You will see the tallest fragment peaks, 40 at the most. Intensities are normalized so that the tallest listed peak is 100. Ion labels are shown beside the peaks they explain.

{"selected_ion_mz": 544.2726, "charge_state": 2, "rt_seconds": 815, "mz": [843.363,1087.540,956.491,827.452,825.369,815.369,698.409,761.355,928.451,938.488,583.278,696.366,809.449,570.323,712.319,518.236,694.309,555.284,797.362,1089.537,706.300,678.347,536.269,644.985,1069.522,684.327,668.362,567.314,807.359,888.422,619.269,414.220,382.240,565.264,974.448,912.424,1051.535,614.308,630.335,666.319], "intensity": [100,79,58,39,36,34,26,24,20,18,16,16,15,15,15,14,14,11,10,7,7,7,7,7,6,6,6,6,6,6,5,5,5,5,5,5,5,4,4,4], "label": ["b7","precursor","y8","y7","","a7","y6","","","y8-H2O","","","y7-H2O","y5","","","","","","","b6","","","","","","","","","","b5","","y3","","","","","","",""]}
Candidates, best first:
1. MEEKTSHIL, very high
Molecular formula: C46H78N12O16S
Error: -6.7 ppm
Explained intensity: 59%
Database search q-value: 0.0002
Taxon: Homo sapiens
Observed mass: 1086.531 Da
Order taken from the database: none

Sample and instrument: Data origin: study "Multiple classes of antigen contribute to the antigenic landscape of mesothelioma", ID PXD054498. The sample material stems from Homo sapiens. Enzyme: none (no digestion step). Instrument of acquisition: Bruker Daltonics timsTOF series.